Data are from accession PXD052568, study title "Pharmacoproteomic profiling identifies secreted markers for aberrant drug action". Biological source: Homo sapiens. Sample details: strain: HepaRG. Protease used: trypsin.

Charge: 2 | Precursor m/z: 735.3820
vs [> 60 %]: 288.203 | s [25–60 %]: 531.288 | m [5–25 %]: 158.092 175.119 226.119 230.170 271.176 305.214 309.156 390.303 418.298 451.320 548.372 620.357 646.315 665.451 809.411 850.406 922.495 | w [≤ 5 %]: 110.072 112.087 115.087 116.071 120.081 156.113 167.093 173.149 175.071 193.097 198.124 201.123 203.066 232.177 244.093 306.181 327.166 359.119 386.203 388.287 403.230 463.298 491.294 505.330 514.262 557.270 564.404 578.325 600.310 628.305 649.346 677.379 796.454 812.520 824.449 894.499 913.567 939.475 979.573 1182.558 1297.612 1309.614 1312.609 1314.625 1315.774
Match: (tmtpro)-LSDGDMTSALR (prob. 0.98)
Mods: a TMTpro tag on the N-terminus; Elemental formula: C54[13C]7H105N15[15N]2O22S; Calculated monoisotopic mass: 1468.7516 Da; Mass error: -1.5 ppm; Taxon: Homo sapiens; Precursor neutral mass: 1468.749 Da; Residues whose order the peaks leave open: D5-A9
Ion assignments: 175.12 (y1), 288.20 (y2), 850.41 (y8), 418.30 (b1), 505.33 (b2), 620.36 (b3), 677.38 (b4), 1182.56 (b9), 158.09 (y1-NH3), 271.18 (y2-NH3), 390.30 (a1), 175.07 (SD-CO internal), 203.07 (SD internal), 112.09 (R-NH3 immonium), 305.21 (intact tag)